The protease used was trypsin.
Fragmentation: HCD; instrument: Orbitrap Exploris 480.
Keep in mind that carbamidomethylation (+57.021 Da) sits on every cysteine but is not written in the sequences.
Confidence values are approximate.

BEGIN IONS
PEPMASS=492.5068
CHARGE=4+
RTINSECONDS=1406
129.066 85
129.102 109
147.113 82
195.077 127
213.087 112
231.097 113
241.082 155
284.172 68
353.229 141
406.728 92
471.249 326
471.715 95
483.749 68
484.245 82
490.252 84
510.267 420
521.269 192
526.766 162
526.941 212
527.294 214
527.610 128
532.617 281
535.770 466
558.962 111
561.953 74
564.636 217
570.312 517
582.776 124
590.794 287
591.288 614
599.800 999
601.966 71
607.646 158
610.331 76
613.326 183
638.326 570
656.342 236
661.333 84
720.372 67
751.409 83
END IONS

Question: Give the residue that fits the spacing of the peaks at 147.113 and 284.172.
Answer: They sit 137.059 apart, and that matches histidine (H) (residue mass 137.059).

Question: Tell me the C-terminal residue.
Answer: Residue: lysine (K).

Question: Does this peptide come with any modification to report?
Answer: No, none.

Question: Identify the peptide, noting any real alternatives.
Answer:
  EELRQIQEERSERHK: 99%

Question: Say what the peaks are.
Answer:
129.102 y1-H2O
147.113 y1
231.097 a2
241.082 b2-H2O
284.172 y2
406.728 y6++
471.249 y7++
510.267 b4-H2O
526.766 y8-H2O++
527.294 internal-ELRQ
532.617 y12+++
535.770 y8++
561.953 b13+++
570.312 y13+++
590.794 y9-H2O++
591.288 y9-NH3++
599.800 y9++
613.326 y14+++
638.326 b5-H2O
656.342 b5
720.372 y11++
751.409 b6-H2O

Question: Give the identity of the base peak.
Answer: The peak at m/z 599.800 is assigned to y9++, which represents the last 9 residues (QEERSERHK), charge 2+.

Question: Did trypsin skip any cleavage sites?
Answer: Missed cleavages: 3; C-terminal to R4, R10 and R13.

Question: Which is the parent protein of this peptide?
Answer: U2 snRNP-associated SURP motif-containing protein isoform X1 (LOC113501834, A0A7E5WES7), residues 117 to 131.

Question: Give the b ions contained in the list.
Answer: b5 and b13.